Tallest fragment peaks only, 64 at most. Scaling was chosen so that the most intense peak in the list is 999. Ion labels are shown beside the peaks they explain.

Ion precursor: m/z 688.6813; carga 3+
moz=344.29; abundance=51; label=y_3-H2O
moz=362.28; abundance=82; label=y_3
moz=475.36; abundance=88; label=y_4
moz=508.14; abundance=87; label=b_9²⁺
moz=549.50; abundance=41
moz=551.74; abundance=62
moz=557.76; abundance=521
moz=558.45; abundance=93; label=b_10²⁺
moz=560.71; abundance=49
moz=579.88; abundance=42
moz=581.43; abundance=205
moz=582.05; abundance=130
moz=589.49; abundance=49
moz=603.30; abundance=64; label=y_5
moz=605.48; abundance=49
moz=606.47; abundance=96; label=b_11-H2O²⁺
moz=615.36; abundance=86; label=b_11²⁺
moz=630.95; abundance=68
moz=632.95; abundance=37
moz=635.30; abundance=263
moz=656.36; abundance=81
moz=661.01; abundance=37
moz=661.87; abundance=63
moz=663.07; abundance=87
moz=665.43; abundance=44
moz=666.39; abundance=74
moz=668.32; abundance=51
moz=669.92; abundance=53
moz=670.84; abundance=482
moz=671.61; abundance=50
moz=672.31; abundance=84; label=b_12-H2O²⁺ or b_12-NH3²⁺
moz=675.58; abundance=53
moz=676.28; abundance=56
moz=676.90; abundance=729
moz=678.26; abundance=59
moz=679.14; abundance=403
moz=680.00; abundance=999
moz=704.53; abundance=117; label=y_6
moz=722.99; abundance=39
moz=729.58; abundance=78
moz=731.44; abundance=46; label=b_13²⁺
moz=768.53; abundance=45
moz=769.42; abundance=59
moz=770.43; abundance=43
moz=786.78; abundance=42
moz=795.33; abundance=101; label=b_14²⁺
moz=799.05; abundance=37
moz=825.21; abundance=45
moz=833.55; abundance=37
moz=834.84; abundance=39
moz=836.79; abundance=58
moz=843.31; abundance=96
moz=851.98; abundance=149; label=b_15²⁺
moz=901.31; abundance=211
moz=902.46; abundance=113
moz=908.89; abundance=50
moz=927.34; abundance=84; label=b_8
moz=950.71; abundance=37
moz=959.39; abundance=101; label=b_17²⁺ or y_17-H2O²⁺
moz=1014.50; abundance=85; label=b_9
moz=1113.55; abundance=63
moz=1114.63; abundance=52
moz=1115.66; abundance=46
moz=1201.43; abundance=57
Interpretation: KLDNLDDISTNMTQINTK
Posterior probability: 99%
Next best: -
Molecular formula: C85H146N24O33S
Monoisotopic mass: 2063.0205 Da
Bond coverage: 8 of 17
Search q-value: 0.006
Measured neutral mass: 2063.022 Da

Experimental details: Species in the dataset: Bathymodiolus thermophilus and Bathymodiolus azoricus. Recorded for this sample: material: gill tissue. The peptides result from digestion with trypsin. Fragments were measured at unit resolution, so match them within 0.5 m/z.